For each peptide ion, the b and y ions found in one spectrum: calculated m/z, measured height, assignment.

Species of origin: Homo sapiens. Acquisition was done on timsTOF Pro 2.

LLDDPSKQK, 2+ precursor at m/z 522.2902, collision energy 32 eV
275.171 183 y2
403.266 644 y3
587.351 993 y5
702.378 431 y6
817.405 999 y7
930.489 473 y8

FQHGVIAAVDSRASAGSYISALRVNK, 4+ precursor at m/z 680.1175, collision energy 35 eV
261.156 201 y2
350.727 194 y6++
394.243 419 y7++
413.193 204 b3
450.785 306 y8++
462.259 237 b9++
470.215 170 b4
516.325 115 y4
532.317 530 y9++
563.288 146 b11++
569.283 100 b5
575.833 94 y10++
604.343 197 y11++
629.409 227 y5
639.862 273 y12++
676.857 378 b13++
682.367 161 b6
683.378 105 y13++
700.446 287 y6
753.404 190 b7
755.892 58 b15++
784.402 216 b16++
787.478 999 y7
796.947 156 y15++
824.441 165 b8
827.918 203 b17++
840.463 184 y16++
897.977 185 y17++
900.562 306 y8
909.450 618 b18++
923.510 17 b9
947.511 187 y18++
965.992 124 b19++
983.029 153 y19++
1009.508 156 b20++
1018.548 206 y20++
1038.537 110 b10
1063.626 170 y9
1075.090 100 y21++
1150.658 77 y10
1153.135 180 y23++
1207.679 113 y11

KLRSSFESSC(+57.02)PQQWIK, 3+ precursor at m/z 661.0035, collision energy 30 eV
260.197 202 y2
398.287 258 b3
400.227 328 y6++
424.735 541 b7++
446.276 244 y3
468.251 710 b8++
480.242 699 y7++
511.767 564 b9++
523.758 443 y8++
567.274 474 y9++
574.335 567 y4
591.782 746 b10++
631.795 295 y10++
702.393 126 y5
704.338 317 b12++
705.330 188 y11++
719.420 135 b6
768.367 390 b13++
799.446 999 y6
848.462 250 b7
861.407 306 b14++
870.412 157 y14++
917.949 253 b15++
926.954 225 y15++
935.495 407 b8
959.477 208 y7
1022.527 222 b9
1046.509 222 y8
1133.541 205 y9
1182.557 177 b10

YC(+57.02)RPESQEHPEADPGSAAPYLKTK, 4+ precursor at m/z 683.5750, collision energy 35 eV
375.231 308 y6++
376.255 147 y3
410.750 184 y7++
489.340 180 y4
518.295 54 y10++
566.822 222 y11++
594.249 168 b9++
642.775 185 b10++
652.403 239 y5
706.298 38 b5
707.296 284 b11++
742.815 123 b12++
749.456 999 y6
772.901 196 y15++
800.328 601 b13++
820.493 155 y7
877.365 203 b15++
891.530 228 y8
920.881 195 b16++
921.388 282 b7
956.400 206 b17++
991.919 204 b18++
1035.583 59 y10
1050.431 51 b8
1132.636 238 y11
1187.490 85 b9